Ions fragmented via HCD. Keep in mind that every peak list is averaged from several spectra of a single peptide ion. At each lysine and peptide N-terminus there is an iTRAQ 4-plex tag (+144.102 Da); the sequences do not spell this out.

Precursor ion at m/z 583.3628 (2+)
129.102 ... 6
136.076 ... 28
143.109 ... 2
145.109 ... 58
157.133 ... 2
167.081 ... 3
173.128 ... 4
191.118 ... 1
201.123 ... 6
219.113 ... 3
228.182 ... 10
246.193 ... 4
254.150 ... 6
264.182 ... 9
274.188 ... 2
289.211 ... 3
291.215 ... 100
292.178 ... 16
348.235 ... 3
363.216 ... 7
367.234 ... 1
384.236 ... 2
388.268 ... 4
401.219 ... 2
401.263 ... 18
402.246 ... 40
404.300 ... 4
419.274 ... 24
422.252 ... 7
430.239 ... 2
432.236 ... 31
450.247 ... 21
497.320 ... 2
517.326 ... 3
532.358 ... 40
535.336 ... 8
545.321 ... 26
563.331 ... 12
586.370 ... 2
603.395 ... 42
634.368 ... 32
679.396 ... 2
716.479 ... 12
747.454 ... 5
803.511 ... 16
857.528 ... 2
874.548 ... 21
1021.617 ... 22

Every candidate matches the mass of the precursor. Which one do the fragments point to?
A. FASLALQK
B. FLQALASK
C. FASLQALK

A, that is, FASLALQK.

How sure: 99%
Explained peaks:
145.11 → tag ion
173.13 → internal SL-CO
201.12 → internal SL
264.18 → a1
274.19 → y1-NH3
291.22 → y1
292.18 → b1
363.22 → b2
401.26 → y2-H2O
419.27 → y2
422.25 → a3
432.24 → b3-H2O
450.25 → b3
532.36 → y3
535.34 → a4
545.32 → b4-H2O
563.33 → b4
586.37 → y4-NH3
603.40 → y4
634.37 → b5
716.48 → y5
747.45 → b6
803.51 → y6
874.55 → y7